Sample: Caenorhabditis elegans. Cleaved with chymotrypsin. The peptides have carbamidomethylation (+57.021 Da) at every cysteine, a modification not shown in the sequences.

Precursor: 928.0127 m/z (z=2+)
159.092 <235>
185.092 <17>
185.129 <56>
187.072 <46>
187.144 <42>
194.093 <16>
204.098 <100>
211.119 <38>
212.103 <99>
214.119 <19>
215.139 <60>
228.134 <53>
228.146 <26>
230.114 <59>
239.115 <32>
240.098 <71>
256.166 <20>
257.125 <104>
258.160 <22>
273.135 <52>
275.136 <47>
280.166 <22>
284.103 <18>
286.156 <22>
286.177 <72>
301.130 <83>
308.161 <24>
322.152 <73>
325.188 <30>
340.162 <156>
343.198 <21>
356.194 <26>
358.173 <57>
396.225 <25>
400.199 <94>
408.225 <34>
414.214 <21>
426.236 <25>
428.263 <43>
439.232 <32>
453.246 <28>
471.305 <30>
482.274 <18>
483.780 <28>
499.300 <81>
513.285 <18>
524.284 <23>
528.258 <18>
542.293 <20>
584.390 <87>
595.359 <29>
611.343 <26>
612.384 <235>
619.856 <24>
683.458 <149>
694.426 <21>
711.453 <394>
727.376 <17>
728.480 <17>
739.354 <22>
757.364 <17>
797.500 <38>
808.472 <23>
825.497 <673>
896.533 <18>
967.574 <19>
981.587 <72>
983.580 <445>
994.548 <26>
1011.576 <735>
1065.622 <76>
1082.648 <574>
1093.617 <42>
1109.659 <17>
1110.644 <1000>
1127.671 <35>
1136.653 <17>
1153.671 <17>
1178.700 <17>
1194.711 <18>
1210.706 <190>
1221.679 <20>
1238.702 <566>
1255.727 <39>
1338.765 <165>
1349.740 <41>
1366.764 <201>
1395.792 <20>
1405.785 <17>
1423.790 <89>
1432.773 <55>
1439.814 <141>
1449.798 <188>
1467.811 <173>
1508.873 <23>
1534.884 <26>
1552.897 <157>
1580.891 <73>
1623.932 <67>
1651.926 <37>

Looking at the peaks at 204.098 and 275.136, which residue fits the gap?
The step is 71.038; alanine (A) has residue mass 71.037 and matches it.

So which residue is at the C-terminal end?
N (asparagine).

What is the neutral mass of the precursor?
1854.011 Da, from (m/z − 1.00728) × 2.

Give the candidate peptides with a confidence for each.
ARVTALVNWVQQTLAAN
Assignment confidence: 0.99

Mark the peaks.
immonium W	159.092
internal AL	185.129
y2-NH3	187.072
internal TL-CO	187.144
y2	204.098
b2-NH3	211.119
internal QT-H2O	212.103
internal VN	214.119
internal TL	215.139
internal VQ	228.134
b2	228.146
internal QT	230.114
internal LAA	256.166
y3-H2O	257.125
internal WV-CO	258.160
internal NW-CO	273.135
y3	275.136
internal WV	286.156
internal TAL	286.177
internal NW	301.130
internal QTL-H2O	325.188
internal QQT-H2O	340.162
internal QTL	343.198
internal VQQ	356.194
internal QQT	358.173
internal VNW	400.199
internal WVQ	414.214
b4	428.263
a5	471.305
b5-NH3	482.274
b5	499.300
internal LVNW	513.285
internal NWVQ	528.258
a6	584.390
b6-NH3	595.359
b11-NH3 2+	611.343
b6	612.384
b11 2+	619.856
a7	683.458
b7-NH3	694.426
b7	711.453
y7-H2O	727.376
a8	797.500
b8-NH3	808.472
b8	825.497
a9	983.580
b9-NH3	994.548
b9	1011.576
a10	1082.648
b10-NH3	1093.617
b10	1110.644
a11	1210.706
b11-NH3	1221.679
b11	1238.702
a12	1338.765
b12-NH3	1349.740
b12	1366.764
a13	1439.814
b13-H2O	1449.798
b13	1467.811
a14	1552.897
b14	1580.891
a15	1623.932
b15	1651.926

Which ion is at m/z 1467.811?
mz=1467.811; ion=b13; description=the first 13 residues (ARVTALVNWVQQT), charge 1+

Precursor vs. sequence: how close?
A theoretical m/z of 928.0129 puts the error at -0.2 ppm.

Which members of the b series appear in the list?
b2, b4, b5, b6, b7, b8, b9, b10, b11, b12, b13, b14 and b15.

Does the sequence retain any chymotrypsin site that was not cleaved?
Yes, 3: after L6, W9 and L14.